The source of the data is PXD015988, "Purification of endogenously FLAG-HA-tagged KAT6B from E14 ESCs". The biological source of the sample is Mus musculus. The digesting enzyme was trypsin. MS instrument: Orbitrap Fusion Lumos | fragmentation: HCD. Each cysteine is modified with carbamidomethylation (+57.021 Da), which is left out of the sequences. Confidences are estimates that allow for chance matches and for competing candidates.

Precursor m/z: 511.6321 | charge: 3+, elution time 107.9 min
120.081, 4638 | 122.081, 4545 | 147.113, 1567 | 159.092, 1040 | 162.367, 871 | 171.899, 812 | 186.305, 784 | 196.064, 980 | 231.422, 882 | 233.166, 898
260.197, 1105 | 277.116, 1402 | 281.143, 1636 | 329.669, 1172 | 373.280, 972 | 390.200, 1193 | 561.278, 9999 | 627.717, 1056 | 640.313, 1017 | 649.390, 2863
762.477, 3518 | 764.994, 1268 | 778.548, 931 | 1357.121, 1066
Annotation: {"147.113": "y1", "260.197": "y2", "373.280": "y3", "649.390": "y5", "762.477": "y6", "561.278": "b4", "281.143": "b4^2", "329.669": "b5^2", "277.116": "internal FE", "390.200": "internal LFE", "120.081": "Imm-F"}
Peptide call: FREQPLLFELLK (0.99)
Precursor error: -1.2 ppm
Explained intensity: 65%
Cleavages seen: 7 of 11
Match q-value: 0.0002
Protein match: Integrator complex subunit 5 (Ints5, Q8CHT3)
Protein positions: 850-861
Neutral mass: 1531.874 Da
Residues whose order the peaks leave open: F1-Q4, F8-E9